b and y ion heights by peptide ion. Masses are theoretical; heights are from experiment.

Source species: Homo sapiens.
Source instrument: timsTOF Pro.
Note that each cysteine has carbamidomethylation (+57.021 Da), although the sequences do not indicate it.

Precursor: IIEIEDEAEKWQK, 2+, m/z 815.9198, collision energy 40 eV
227.175	54	b2
275.171	43	y2
356.218	92	b3
461.251	37	y3
469.302	38	b4
589.346	61	y4
598.345	37	b5
713.372	24	b6
718.388	41	y5
789.425	80	y6
842.414	19	b7
918.468	100	y7
1033.495	82	y8
1042.494	19	b9
1162.537	32	y9
1275.622	37	y10
1356.668	9	b11
1404.664	45	y11
1484.727	21	b12

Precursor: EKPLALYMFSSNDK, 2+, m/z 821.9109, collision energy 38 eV
258.145	20	b2
262.140	40	y2
376.183	45	y3
463.215	27	y4
468.282	35	b4
539.319	72	b5
550.247	88	y5
652.403	8	b6
697.315	100	y6
815.466	26	b7
828.356	37	y7
946.507	34	b8
991.419	71	y8
1104.503	42	y9
1175.540	28	y10
1288.624	31	y11
1381.682	17	b12
1385.677	68	y12
1496.709	41	b13

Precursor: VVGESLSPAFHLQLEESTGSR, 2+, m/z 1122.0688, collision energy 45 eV
319.172	38	y3
385.208	38	b4
472.240	20	b5
507.252	18	y5
585.324	54	b6
636.295	38	y6
672.356	75	b7
765.337	93	y7
878.421	45	y8
1006.480	80	y9
1119.564	18	y10
1124.573	100	b11

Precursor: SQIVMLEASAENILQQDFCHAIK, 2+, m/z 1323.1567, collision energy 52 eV
216.098	65	b2
329.182	71	b3
331.234	100	y3
428.250	56	b4
468.293	47	y4
559.291	72	b5
628.324	66	y5
672.375	26	b6
775.392	29	y6
801.417	13	b7
872.455	55	b8
890.419	31	y7
959.487	12	b9
1018.477	14	y8
1146.536	27	y9
1159.566	32	b11
1259.620	55	y10
1273.609	36	b12
1386.693	33	b13
1486.747	28	y12
1686.827	44	y14

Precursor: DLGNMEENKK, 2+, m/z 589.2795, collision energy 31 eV
229.118	37	b2
275.208	44	y2
286.140	20	b3
389.251	43	y3
400.183	100	b4
518.293	87	y4
531.223	43	b5
647.336	46	y5
660.266	17	b6
778.376	37	y6
892.419	43	y7
949.441	43	y8
1031.446	19	b9

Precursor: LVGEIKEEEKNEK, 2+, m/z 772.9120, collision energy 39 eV
213.160	39	b2
270.181	37	b3
390.198	85	y3
399.224	70	b4
512.308	38	b5
518.293	60	y4
640.403	34	b6
647.336	64	y5
769.445	31	b7
776.378	21	y6
898.488	10	b8
905.421	100	y7
1027.531	43	b9
1033.516	36	y8
1146.600	9	y9
1155.626	36	b10
1269.668	18	b11
1275.643	41	y10
1332.664	45	y11
1398.711	9	b12

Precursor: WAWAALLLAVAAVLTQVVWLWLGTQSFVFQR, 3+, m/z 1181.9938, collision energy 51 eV
258.124	9	b2
303.178	43	y2
450.246	83	y3
515.240	59	b4
549.314	59	y4
586.277	37	b5
696.383	41	y5
699.361	100	b6
741.399	36	y12 2+
783.415	33	y6
812.445	79	b7
834.438	36	y13 2+
883.972	32	y14 2+
911.473	35	y7
925.529	23	b8
996.567	10	b9
997.536	23	y16 2+
1012.521	34	y8
1069.542	53	y9
1095.635	50	b10
1166.672	27	b11
1336.778	38	b13
1368.706	20	y11
1481.790	22	y12